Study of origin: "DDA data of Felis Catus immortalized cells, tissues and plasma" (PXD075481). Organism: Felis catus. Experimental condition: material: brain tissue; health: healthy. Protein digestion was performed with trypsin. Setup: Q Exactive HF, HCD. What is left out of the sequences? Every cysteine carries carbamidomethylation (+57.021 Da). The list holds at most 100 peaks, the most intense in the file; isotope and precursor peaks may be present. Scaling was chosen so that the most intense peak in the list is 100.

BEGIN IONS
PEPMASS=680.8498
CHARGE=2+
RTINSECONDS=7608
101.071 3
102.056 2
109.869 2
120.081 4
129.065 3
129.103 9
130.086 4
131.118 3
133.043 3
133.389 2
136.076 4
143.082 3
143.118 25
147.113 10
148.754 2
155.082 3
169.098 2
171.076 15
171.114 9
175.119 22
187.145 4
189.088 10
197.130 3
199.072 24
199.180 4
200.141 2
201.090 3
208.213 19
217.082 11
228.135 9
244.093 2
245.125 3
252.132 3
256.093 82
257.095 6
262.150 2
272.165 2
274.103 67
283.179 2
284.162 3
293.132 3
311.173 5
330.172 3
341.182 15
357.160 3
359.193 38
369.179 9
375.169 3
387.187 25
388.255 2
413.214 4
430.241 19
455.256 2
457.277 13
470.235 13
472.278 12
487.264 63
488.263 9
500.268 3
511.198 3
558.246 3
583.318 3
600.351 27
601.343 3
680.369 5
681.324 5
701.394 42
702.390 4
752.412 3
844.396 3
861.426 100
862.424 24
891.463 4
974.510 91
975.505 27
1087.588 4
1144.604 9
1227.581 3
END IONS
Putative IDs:
1. N(+0.98)TGIICTIGPASR (0.99)
Molecular formula: C56H97N17O20S
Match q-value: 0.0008
Species: Felis catus
Stretches of unproven order: N1-T2, P10-A11
Peaks accounted for: 133.043 [imm. C(cam)], 143.118 [int. GI-28], 155.082 [int. GP], 169.098 [int. PA], 171.114 [int. GI], 175.119 [y1], 189.088 [a2], 199.072 [b2-18], 217.082 [b2], 245.125 [y2-17], 256.093 [b3-18], 257.095 [b3-18 isotope], 262.150 [y2], 274.103 [b3], 357.160 [int. ICT-18], 359.193 [a4], 369.179 [b4-18], 375.169 [int. ICT], 387.187 [b4], 413.214 [y4-17], 430.241 [y4], 470.235 [y5-17], 472.278 [a5], 487.264 [y5], 488.263 [y5 isotope], 500.268 [b5], 583.318 [y6-17], 600.351 [y6], 701.394 [y7], 844.396 [y8-17], 861.426 [y8], 862.424 [y8 isotope], 974.510 [y9], 975.505 [y9 isotope], 1087.588 [y10], 1144.604 [y11]